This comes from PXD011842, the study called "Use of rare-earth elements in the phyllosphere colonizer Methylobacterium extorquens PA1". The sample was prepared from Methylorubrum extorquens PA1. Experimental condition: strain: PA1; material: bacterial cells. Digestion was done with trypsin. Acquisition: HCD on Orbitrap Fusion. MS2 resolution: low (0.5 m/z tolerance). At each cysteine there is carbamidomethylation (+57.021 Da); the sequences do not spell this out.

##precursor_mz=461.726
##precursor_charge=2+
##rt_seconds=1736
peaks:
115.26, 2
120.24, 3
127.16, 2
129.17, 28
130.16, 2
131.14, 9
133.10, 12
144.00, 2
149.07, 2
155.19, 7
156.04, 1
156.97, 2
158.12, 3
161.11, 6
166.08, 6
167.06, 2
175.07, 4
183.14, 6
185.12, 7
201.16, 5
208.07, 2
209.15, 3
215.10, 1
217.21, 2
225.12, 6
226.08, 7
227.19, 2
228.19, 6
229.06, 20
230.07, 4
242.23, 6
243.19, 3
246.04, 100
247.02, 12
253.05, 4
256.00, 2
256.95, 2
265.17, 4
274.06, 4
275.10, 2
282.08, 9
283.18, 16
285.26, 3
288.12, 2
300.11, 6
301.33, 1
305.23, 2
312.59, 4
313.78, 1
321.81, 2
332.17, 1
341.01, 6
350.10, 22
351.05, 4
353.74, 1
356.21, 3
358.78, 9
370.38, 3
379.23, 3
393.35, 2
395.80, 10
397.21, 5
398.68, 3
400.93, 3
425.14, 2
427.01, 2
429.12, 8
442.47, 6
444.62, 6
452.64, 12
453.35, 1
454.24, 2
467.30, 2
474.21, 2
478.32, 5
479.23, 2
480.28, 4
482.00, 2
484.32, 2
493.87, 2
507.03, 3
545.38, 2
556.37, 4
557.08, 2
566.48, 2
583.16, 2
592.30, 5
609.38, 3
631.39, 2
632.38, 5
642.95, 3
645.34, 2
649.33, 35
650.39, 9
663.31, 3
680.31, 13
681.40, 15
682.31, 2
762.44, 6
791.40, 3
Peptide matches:
1. CIGNKPSF [almost certain]
PTMs: only the fixed ones
Elemental formula: C40H63N11O12S
Explained intensity: 38%
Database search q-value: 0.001
Neutral mass: 921.437 Da
Assignments:
- 133.10: a1
- 166.08: y1
- 246.04: a2
- 253.05: y2
- 274.06: b2
- 350.10: y3
- 351.05: y3 M+1
- 452.64: precursor-H2O++
- 478.32: y4
- 592.30: y5
- 631.39: y6-H2O
- 649.33: y6
- 650.39: y6 M+1
- 762.44: y7